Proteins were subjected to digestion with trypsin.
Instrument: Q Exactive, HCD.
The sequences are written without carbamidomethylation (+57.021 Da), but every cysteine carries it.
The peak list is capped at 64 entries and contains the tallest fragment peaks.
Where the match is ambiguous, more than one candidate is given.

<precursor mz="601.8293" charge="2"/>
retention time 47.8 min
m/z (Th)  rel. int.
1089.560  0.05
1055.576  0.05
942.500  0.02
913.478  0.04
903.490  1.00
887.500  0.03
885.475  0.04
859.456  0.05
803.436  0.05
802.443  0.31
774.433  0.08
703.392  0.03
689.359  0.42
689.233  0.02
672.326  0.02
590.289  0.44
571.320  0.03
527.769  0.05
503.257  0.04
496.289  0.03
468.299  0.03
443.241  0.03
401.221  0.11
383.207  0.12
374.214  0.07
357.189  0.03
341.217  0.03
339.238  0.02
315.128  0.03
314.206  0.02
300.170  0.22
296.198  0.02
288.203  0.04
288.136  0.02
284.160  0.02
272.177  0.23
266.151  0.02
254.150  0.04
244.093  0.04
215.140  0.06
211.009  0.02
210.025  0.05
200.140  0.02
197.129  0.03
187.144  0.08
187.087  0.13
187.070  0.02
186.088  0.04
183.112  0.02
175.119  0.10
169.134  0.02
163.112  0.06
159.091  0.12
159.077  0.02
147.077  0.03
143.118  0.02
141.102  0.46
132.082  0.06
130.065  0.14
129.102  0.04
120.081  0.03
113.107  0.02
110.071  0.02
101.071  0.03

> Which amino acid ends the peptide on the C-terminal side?
R = arginine.

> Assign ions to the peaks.
y(8)	903.490
y(5)	590.289
y(6)	689.359
y(7)	802.443
a(2)	272.177
b(2)	300.170
imm W	159.091
b(3)-18	383.207
b(3)	401.221
y(1)	175.119
int(TL-28)	187.144
y(3)	374.214
int(TL)	215.140
y(9)	1089.560
y(4)	503.257
y(8)-18	885.475
int(TL-18)	197.129
imm Q	101.071
y(8)-18(2+)	443.241
b(4)-18	496.289
y(3)-17	357.189
int(TLV)	314.206
y(6)-17	672.326
int(TLV-18)	296.198
int(WT)	288.136

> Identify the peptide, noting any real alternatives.
LWTLVSEQAR, 0.99